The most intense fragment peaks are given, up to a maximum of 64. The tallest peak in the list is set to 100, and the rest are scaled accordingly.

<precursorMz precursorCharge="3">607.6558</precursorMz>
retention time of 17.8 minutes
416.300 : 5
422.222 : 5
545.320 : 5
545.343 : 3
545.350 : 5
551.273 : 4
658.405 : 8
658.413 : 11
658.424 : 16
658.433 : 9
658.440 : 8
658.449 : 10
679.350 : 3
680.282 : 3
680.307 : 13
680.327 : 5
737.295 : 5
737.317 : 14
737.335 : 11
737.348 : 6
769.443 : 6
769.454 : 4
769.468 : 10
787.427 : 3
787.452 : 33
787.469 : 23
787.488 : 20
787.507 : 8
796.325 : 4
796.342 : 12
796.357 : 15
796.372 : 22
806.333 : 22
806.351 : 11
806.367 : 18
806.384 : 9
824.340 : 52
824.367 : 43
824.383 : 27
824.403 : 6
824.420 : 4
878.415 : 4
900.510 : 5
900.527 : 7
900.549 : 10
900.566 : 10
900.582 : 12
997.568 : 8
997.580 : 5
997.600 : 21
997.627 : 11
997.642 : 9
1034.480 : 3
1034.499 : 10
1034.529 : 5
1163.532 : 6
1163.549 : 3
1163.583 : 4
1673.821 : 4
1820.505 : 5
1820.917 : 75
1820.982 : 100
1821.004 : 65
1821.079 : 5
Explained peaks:
| m/z | ion |
|---|---|
| 416.300 | y3+ |
| 545.343 | y4+ |
| 658.424 | y5+ |
| 787.469 | y6+ |
| 900.549 | y7+ |
| 997.600 | y8+ |
| 422.222 | b4+ |
| 551.273 | b5+ |
| 680.307 | b6+ |
| 737.317 | b7+ |
| 824.340 | b8+ |
| 1034.499 | b10+ |
| 1163.532 | b11+ |
| 769.454 | y6-H2O+ |
| 769.443 | y13-H2O++ |
| 806.351 | b8-H2O+ |
| 796.357 | a8+ |
Ranked matches:
* (-17.03)-QPGREEGSPLELERLK: 0.99
Modified residues: cyclisation to pyroglutamate on the N-terminus; Chemical formula: C78H129N23O27; Precursor error: +1.5 ppm; Cleavages seen: 10 of 15; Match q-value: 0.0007; Protein: Amino acid transporter heavy chain SLC3A2 (SLC3A2, P08195); Residues whose order the peaks leave open: Q1-R4, R14-K16

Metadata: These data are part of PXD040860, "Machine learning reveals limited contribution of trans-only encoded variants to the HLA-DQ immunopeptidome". The sample was taken from Homo sapiens. Recorded for this sample: run type: fraction series; strain: IHW09031; material: HLA-homozygous B lymphoblastoid cells; medium: RPMI with 15% fetal bovine serum and sodium pyruvate; extract: HLA-DQ-bound peptides (SPVL3 antibody affinity eluate); fraction: RP-HPLC fraction 20. No digest: the peptides were measured without adding a protease. Mass spectrometer used: TripleTOF 5600.